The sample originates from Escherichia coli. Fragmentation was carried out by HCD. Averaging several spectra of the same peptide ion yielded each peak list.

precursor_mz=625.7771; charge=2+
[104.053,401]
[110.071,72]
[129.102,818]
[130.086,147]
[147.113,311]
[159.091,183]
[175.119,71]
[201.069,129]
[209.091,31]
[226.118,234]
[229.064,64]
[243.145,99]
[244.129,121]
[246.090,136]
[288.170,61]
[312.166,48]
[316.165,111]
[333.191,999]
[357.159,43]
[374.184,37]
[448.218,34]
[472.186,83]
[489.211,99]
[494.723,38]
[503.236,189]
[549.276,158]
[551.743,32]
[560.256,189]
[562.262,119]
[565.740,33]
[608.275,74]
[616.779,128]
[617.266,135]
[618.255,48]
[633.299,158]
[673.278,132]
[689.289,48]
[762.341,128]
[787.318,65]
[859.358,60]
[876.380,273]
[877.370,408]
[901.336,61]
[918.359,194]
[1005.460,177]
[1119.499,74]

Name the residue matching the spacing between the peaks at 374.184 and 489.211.
The gap comes to 115.027. The residue that fits is aspartate (D), residue mass 115.027.

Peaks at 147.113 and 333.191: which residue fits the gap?
A residue mass of 186.079, that of tryptophan (W), matches the observed gap of 186.078.

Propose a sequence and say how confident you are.
MNKDEAGGN[+0.9840]WK (0.99)

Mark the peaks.
mz,ion
147.113,y1
333.191,y2
448.218,y3
562.262,y5
633.299,y6
762.341,y7
877.370,y8
1005.460,y9
503.236,y9++
1119.499,y10
560.256,y10++
246.090,b2
374.184,b3
489.211,b4
618.255,b5
689.289,b6
918.359,b9
129.102,y1-H2O
130.086,y1-NH3
316.165,y2-NH3
859.358,y8-H2O
494.723,y9-NH3++
551.743,y10-NH3++
229.064,b2-NH3
357.159,b3-NH3
472.186,b4-NH3
901.336,b9-NH3
617.266,prec-NH3++
243.145,internal NK
244.129,internal KD
104.053,imm(M)
159.091,imm(W)

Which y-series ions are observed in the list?
y1, y2, y3, y5, y6, y7, y8, y9 and y10.

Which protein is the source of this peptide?
UPF0337 protein YjbJ (yjbJ, P68206), residues 1 to 11.

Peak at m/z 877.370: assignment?
m/z 877.370 corresponds to y8, i.e. the last 8 residues (DEAGGNWK), charge 1+.

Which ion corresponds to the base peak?
mz=333.191; ion=y2; description=the last 2 residues (WK), charge 1+